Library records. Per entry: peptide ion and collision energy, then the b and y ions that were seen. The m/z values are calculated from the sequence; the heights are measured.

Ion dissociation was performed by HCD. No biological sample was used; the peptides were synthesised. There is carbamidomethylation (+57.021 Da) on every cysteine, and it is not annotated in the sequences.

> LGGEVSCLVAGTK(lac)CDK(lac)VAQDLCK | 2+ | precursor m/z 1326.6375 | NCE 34
357.177[100.0] (b4+)
1173.569[81.8] (b21++)
703.308[64.5] (b7+)
833.419[54.4] (y7+)
228.134[47.2] (b3+)
456.245[30.7] (b5+)
171.113[23.6] (b2+)

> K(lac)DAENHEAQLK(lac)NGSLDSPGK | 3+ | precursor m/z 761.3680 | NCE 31
874.427[100.0] (y9+)
301.187[98.4] (y3+)
760.384[75.5] (y8+)
548.239[60.6] (b9++)
388.219[59.5] (y4+)
1208.554[57.2] (b10+)
316.150[41.9] (b2+)
1095.470[34.7] (b9+)
1074.543[34.1] (y10+)
967.412[33.0] (b8+)
761.860[26.1] (b12++)
448.691[25.7] (b7++)
484.209[23.4] (b8++)
503.246[22.7] (y5+)
1187.627[19.9] (y11+)
147.113[19.0] (y1+)
616.330[17.0] (y6+)
704.839[16.6] (b11++)
703.362[16.4] (y7+)
896.374[14.3] (b7+)
790.371[13.7] (b13++)
767.332[13.3] (b6+)
387.187[12.7] (b3+)
204.134[12.2] (y2+)
604.781[9.8] (b10++)
1041.490[9.7] (y19++)
983.977[9.2] (y18++)
537.775[8.5] (y10++)
1386.722[7.3] (y13+)
384.170[5.6] (b6++)
630.273[5.5] (b5+)
516.230[5.0] (b4+)
883.937[4.1] (y16++)
1408.670[3.2] (b11+)
1315.685[2.4] (y12+)
594.317[2.4] (y11++)
947.943[1.5] (b16++)
1515.765[1.4] (y14+)
948.458[1.1] (y17++)
1666.767[1.0] (b14+)
1068.496[0.9] (b19++)
826.916[0.8] (y15++)
693.865[0.6] (y13++)
833.887[0.4] (b14++)

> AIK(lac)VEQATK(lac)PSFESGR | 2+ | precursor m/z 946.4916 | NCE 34
779.368[100.0] (y7+)
385.245[58.8] (b3+)
1408.670[46.6] (y12+)
1080.532[39.3] (y9+)
1151.569[29.8] (y10+)
1507.739[29.1] (y13+)
1279.628[25.8] (y11+)
979.484[20.9] (y8+)
319.172[11.6] (y3+)
484.313[9.1] (b4+)
448.215[5.7] (y4+)
175.119[5.1] (y1+)
812.451[3.8] (b7+)
185.128[3.7] (b2+)
613.356[3.6] (b5+)
595.283[3.5] (y5+)
682.315[3.0] (y6+)
1707.855[3.0] (y14+)
232.140[2.8] (y2+)
741.414[2.1] (b6+)
913.499[1.3] (b8+)
1113.615[0.5] (b9+)

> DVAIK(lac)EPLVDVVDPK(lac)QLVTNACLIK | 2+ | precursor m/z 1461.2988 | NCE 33
286.140[100.0] (b3+)
215.103[38.2] (b2+)
399.224[36.9] (b4+)
599.340[30.9] (b5+)
728.383[21.3] (b6+)
1159.628[8.3] (b20++)
825.435[8.2] (b7+)

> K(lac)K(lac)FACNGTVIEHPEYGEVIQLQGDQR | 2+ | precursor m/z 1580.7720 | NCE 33
1631.802[100.0] (y14+)
303.178[91.3] (y2+)
548.308[31.2] (b3+)
401.239[26.8] (b2+)
844.427[24.6] (y7+)
175.119[22.0] (y1+)
1768.861[19.5] (y15+)
957.511[14.9] (y8+)

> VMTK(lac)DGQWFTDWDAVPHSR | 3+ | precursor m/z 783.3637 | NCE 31
496.263[100.0] (y4+)
175.119[48.2] (y1+)
666.368[23.6] (y6+)
248.635[21.3] (y4++)
231.116[20.5] (b2+)
262.151[14.4] (y2+)
781.395[12.8] (y7+)
595.331[12.5] (y5+)
967.474[10.3] (y8+)
399.210[8.1] (y3+)
200.109[7.3] (y3++)
647.307[6.3] (b5+)
1082.501[6.1] (y9+)
832.387[5.5] (b7+)
484.241[5.5] (y8++)
1018.466[4.4] (b8+)
332.164[4.1] (b3+)
324.157[3.7] (b5++)
391.201[3.4] (y7++)
532.280[1.8] (b4+)
583.271[1.6] (b9++)
592.278[1.3] (y10++)
975.441[1.1] (b16++)
665.812[0.4] (y11++)
704.328[0.4] (b6+)
1183.549[0.3] (y10+)

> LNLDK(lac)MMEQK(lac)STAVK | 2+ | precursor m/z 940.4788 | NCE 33
228.134[100.0] (b2+)
1224.596[62.5] (y10+)
1093.556[61.1] (y9+)
962.515[41.8] (y8+)
505.298[35.6] (y5+)
147.113[25.7] (y1+)
705.414[25.5] (y6+)
1539.739[21.3] (y12+)
833.473[20.3] (y7+)
418.266[20.1] (y4+)
1424.712[20.1] (y11+)
456.245[14.0] (b4+)
246.181[13.8] (y2+)
656.361[12.1] (b5+)
317.218[11.5] (y3+)
341.218[9.7] (b3+)
787.402[6.6] (b6+)
1652.823[5.9] (y13+)
770.373[3.5] (y12++)
918.442[1.8] (b7+)

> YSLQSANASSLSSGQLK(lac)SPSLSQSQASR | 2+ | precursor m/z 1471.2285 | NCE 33
1147.570[100.0] (y11+)
1060.538[94.6] (y10+)
1347.686[30.7] (y12+)
763.369[29.3] (y7+)
1645.850[16.4] (y15+)
1732.882[15.5] (y16+)
548.279[14.4] (y5+)
1819.914[13.6] (y17+)
333.188[10.4] (y3+)
175.119[10.3] (y1+)
676.337[10.3] (y6+)
1460.770[9.9] (y13+)
1932.999[7.6] (y18+)
876.453[6.7] (y8+)
835.394[6.7] (b8+)
764.357[6.5] (b7+)
251.103[6.4] (b2+)

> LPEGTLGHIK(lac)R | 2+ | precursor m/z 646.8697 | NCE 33
590.328[100.0] (y10++)
1082.595[48.8] (y9+)
953.553[45.8] (y8+)
682.399[45.2] (y5+)
175.119[42.8] (y1+)
795.484[21.0] (y6+)
375.235[12.3] (y2+)
477.280[12.1] (y8++)
541.801[11.3] (y9++)
211.144[10.3] (b2+)
896.531[9.2] (y7+)
1179.648[8.7] (y10+)
488.319[7.9] (y3+)
625.378[7.4] (y4+)
340.187[5.5] (b3+)
448.769[4.1] (y7++)

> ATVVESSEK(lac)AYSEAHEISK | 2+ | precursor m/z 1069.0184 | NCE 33
272.160[100.0] (b3+)
1134.543[95.0] (y10+)
1063.505[92.5] (y9+)
613.330[74.7] (y5+)
900.442[74.3] (y8+)
1637.765[68.1] (y14+)
684.367[55.1] (y6+)
1334.659[52.5] (y11+)
234.145[47.3] (y2+)
371.229[45.6] (b4+)
1550.733[42.6] (y13+)
1766.808[41.4] (y15+)
173.092[40.4] (b2+)
476.271[37.7] (y4+)
347.229[35.5] (y3+)
1463.701[31.1] (y12+)
813.410[21.8] (y7+)
500.271[19.4] (b5+)
147.113[16.2] (y1+)
803.378[11.1] (b8+)
1865.876[9.7] (y16+)
933.442[7.8] (y16++)
732.354[7.6] (y12++)
587.304[6.9] (b6+)
831.386[6.4] (b15++)
1003.494[5.8] (b9+)
667.833[5.3] (y11++)
819.386[4.7] (y14++)

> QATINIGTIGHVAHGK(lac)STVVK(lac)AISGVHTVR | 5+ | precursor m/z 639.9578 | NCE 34
755.416[100.0] (y7+)
939.537[55.4] (y9+)
668.384[44.3] (y6+)
868.500[44.3] (y8+)
512.294[23.5] (y4+)
378.212[22.5] (y7++)
1139.653[20.8] (y10+)
175.119[16.3] (y1+)
669.399[16.0] (y12++)
1238.722[14.6] (y11+)
570.330[14.3] (y10++)
470.272[13.1] (y9++)
375.235[11.1] (y3+)
256.651[10.8] (y4++)
434.754[9.9] (y8++)
611.362[9.4] (y5+)
1029.061[8.8] (b20++)
852.473[8.7] (y24+++)
200.103[7.8] (b2+)
762.089[7.3] (y21+++)
619.864[6.0] (y11++)
1142.630[4.3] (y21++)
892.007[4.1] (y16++)
996.055[3.4] (y18++)
334.696[3.2] (y6++)
698.383[3.2] (b7+)
274.187[3.1] (y2+)
528.278[3.1] (b5+)
960.537[3.0] (y17++)
301.151[2.9] (b3+)
799.784[2.6] (y22+++)
707.383[2.5] (b14++)
835.952[2.4] (b16++)
799.431[2.2] (b8+)
735.894[2.1] (b15++)
833.466[2.1] (y23+++)
979.526[2.0] (b19++)
929.992[1.9] (b18++)
697.395[1.8] (y19+++)
1525.870[1.6] (y14+)
414.235[1.5] (b4+)
413.579[1.3] (y11+++)

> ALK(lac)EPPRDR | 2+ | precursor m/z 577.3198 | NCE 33
320.680[100.0] (y5++)
175.119[50.1] (y1+)
979.521[46.5] (b8+)
640.353[38.6] (y5+)
385.245[35.8] (b3+)
485.259[21.9] (y7++)
541.801[15.1] (y8++)
514.287[11.9] (b4+)
769.395[11.9] (y6+)
385.201[7.4] (y6++)
185.128[6.2] (b2+)
969.511[5.8] (y7+)
290.146[4.8] (y2+)
543.300[4.6] (y4+)
864.494[3.0] (b7+)
272.154[0.8] (y4++)
611.340[0.7] (b5+)